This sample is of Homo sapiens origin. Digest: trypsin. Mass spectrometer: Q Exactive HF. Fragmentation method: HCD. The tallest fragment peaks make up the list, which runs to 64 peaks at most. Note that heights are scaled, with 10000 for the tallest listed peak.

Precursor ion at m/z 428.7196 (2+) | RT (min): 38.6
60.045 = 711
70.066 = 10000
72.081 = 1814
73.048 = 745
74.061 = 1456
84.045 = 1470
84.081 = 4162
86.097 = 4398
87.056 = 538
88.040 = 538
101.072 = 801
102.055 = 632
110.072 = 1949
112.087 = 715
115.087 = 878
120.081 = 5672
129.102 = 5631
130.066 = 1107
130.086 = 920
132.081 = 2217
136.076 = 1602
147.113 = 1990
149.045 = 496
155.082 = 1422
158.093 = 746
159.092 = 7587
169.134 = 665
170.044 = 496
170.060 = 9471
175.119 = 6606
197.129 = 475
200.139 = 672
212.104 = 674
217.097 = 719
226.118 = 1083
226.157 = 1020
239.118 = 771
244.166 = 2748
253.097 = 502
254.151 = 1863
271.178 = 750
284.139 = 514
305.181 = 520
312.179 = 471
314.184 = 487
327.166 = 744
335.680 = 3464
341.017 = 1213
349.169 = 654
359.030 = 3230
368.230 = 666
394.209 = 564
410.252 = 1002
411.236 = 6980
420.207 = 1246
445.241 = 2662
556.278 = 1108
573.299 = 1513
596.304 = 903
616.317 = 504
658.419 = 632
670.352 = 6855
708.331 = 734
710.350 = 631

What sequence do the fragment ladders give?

The precursor has m/z 428.7196 and charge 2+, which gives a neutral mass of 855.425 Da.

The y series goes from the C-terminus, and its starting value is water plus a proton (19.018):
y1 147.113: +128.095 = K
y2 244.166: +97.053 = P
y4 445.241: +201.075 = a gap consistent with N + S
y5 573.299: +128.058 = Q
y6 670.352: +97.053 = P
Beyond the last y ion, up to the whole peptide (MH+): 186.08 = W

Reading, N- to C-terminus: WPQ<201.075>PK (unresolved stretches are given as masses).

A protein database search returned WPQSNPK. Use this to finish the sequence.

SN accounts for the 201.075 gap (calc. 201.075).
Peptide mass: 855.424 Da (calculated).

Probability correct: 0.98
Ion assignments: S immonium (60.045) | P immonium (70.066) | Q-NH3 immonium (84.045) | K-NH3 immonium (84.081) | N immonium (87.056) | Q immonium (101.072) | y(1)-H2O (129.102) | y(1)-NH3 (130.086) | y(1) (147.113) | W immonium (159.092) | y(2)-H2O (226.157) | y(2) (244.166) | b(2) (284.139) | y(6)-NH3^2 (327.166) | y(6)^2 (335.680) | prec-NH3^2 (420.207) | y(4) (445.241) | y(5)-NH3 (556.278) | y(5) (573.299) | y(6) (670.352)